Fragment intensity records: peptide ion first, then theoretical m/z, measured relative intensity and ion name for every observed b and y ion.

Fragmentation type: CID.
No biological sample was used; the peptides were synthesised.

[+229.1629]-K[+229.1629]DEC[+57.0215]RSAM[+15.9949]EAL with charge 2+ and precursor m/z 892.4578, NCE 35
550.2542(21) (y5)
574.3184(137) (b5^2)
587.4281(126) (b1)
599.2474(11) (y10^2)
617.8344(53) (b6^2)
653.3529(137) (b7^2)
702.4550(1000) (b2)
726.8706(147) (b8^2)
791.3919(600) (b9^2)
793.3873(63) (y7)
826.9105(621) (b10^2)
831.4976(389) (b3)
953.4179(211) (y8)
991.5283(21) (b4)
1082.4604(421) (y9)
1147.6294(42) (b5)
1197.4874(63) (y10)
1305.6985(21) (b7)

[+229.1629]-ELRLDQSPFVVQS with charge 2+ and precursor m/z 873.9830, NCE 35
359.2128(26) (b1)
472.2969(13) (b2)
536.3034(26) (b7^2)
579.3137(13) (y5)
584.8298(13) (b8^2)
628.3979(38) (b3)
638.3383(38) (y11^2)
658.3640(615) (b9^2)
676.3665(51) (y6)
694.8802(38) (y12^2)
707.8983(949) (b10^2)
741.4821(38) (b4)
757.4324(615) (b11^2)
763.3985(51) (y7)
821.4617(1000) (b12^2)
856.5090(410) (b5)
891.4570(26) (y8)
984.5676(51) (b6)
1071.5996(77) (b7)
1315.7208(51) (b9)
1388.7533(26) (y12)
1414.7892(103) (b10)
1513.8575(77) (b11)

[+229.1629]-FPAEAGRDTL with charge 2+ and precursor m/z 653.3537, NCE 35
348.1765(10) (y3)
377.2386(460) (b1)
465.2380(30) (y9^2)
474.2914(10) (b2)
479.7690(100) (b7^2)
537.2825(500) (b8^2)
545.3285(60) (b3)
561.2991(20) (y5)
587.8063(130) (b9^2)
632.3362(360) (y6)
674.3711(320) (b4)
745.4082(70) (b5)
761.3788(20) (y7)
802.4297(50) (b6)
832.4159(30) (y8)
929.4687(1000) (y9)

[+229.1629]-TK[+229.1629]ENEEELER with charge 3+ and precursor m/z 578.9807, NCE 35
175.1190(110) (y1)
304.1616(10) (y2)
331.2179(50) (b1)
344.7415(40) (b2^2)
409.2628(150) (b3^2)
417.2456(200) (y3)
466.2843(130) (b4^2)
524.2331(60) (y8^2)
530.8056(210) (b5^2)
546.2882(120) (y4)
595.3269(340) (b6^2)
659.8482(1000) (b7^2)
675.3308(100) (y5)
702.8621(130) (y9^2)
716.3902(410) (b8^2)
780.9115(890) (b9^2)
804.3734(50) (y6)
918.4163(60) (y7)
1047.4589(20) (y8)

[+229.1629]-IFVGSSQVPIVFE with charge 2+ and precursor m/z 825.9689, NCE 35
295.1288(70) (y2)
343.2543(40) (b1)
394.1973(60) (y3)
490.3227(20) (b2)
507.2813(10) (y4)
589.3911(60) (b3)
604.3341(690) (y5)
646.4125(40) (b4)
703.4025(140) (y6)
733.4446(70) (b5)
918.4931(30) (y8)
948.5352(90) (b7)
1047.6036(1000) (b8)
1062.5466(20) (y10)
1144.6564(10) (b9)
1161.6150(20) (y11)
1257.7405(110) (b10)
1308.6835(20) (y12)
1356.8088(120) (b11)

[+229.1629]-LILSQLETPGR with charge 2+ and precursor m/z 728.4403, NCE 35
329.1932(220) (y3)
343.2543(680) (b1)
430.2408(740) (y4)
456.3383(640) (b2)
557.3168(10) (y10^2)
559.2834(100) (y5)
569.4224(450) (b3)
656.4544(200) (b4)
672.3675(170) (y6)
784.5130(370) (b5)
800.4261(140) (y7)
887.4581(660) (y8)
897.5970(310) (b6)
1000.5422(830) (y9)
1026.6396(1000) (b7)
1113.6262(800) (y10)
1127.6874(490) (b8)
1281.7616(100) (b10)

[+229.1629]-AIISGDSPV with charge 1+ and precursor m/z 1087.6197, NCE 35
414.2914(120) (b2)
527.3754(170) (b3)
614.4075(90) (b4)
671.4290(40) (b5)
674.3356(30) (y7)
786.4559(1000) (b6)
787.4196(40) (y8)
873.4879(610) (b7)
970.5406(90) (b8)

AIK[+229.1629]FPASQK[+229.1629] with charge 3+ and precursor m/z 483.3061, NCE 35
185.1284(30) (b2)
252.6708(20) (y2^2)
271.6968(100) (b3^2)
296.1868(40) (y3^2)
331.7054(220) (y4^2)
345.2310(100) (b4^2)
376.2757(360) (y1)
380.2318(1000) (y5^2)
393.7574(200) (b5^2)
429.2760(230) (b6^2)
453.7660(230) (y6^2)
472.7920(320) (b7^2)
504.3343(200) (y2)
536.8213(110) (b8^2)
542.3864(470) (b3)
591.3663(470) (y3)
632.3949(190) (y7^2)
662.4034(160) (y4)
688.9370(20) (y8^2)
689.4548(450) (b4)
759.4562(460) (y5)
857.5446(20) (b6)